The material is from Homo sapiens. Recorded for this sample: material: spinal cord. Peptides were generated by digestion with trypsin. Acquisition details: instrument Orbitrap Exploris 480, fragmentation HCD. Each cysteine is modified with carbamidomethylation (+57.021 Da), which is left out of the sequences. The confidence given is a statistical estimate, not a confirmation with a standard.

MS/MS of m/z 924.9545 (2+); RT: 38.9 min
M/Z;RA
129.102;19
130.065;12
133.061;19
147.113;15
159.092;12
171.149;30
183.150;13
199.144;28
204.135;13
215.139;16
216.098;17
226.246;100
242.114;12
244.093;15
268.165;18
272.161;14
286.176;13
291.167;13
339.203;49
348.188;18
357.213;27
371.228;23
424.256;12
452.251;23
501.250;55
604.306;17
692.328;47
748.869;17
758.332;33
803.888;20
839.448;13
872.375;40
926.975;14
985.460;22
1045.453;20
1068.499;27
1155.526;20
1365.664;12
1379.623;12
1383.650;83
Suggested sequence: unidentified
Measured neutral mass: 1847.894 Da